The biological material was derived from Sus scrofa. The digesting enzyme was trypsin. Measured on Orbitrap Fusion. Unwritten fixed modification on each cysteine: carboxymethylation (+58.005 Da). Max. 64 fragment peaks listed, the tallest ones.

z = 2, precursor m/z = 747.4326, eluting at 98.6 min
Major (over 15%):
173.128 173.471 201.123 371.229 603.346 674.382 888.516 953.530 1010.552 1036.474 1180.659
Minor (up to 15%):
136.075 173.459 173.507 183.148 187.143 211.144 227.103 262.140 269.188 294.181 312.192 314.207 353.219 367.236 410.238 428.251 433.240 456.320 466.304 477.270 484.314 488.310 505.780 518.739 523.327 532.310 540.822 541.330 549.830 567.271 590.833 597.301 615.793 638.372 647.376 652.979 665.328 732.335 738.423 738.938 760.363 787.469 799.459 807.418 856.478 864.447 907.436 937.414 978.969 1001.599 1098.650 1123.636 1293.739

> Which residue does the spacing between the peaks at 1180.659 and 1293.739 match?
Spacing 113.080 -> leucine or isoleucine (L/I), residue mass 113.084.

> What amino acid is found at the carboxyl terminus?
Lysine, K.

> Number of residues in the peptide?
A total of 15 residues.

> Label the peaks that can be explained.
y2 +DK: 262.140
y4 +LI: 488.310
y7 +PVD: 799.459
y8 +G: 856.478
y9 +P: 953.530
y9++: 477.270
y10 +G: 1010.552
y10++: 505.780
y11 +I: 1123.636
y12 +G: 1180.659
y12++: 590.833
y13 +L: 1293.739
y13++: 647.376
b2 +TV: 201.123
b3 +L: 314.207
b4 +G: 371.229
b5 +I: 484.314
b6 +G: 541.330
y13-H2O++: 638.372
b4-H2O: 353.219
b5-H2O: 466.304
b6-H2O: 523.327
a2: 173.128
a5: 456.320
parent-H2O++: 738.423

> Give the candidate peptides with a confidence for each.
TVLGIGPGPVDLIDK
ID confidence: very strong

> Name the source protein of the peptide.
Peptidyl-tRNA hydrolase 2, mitochondrial (PTRH2, A0A8D1ACD3), residues 157 to 171.

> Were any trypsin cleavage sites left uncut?
No.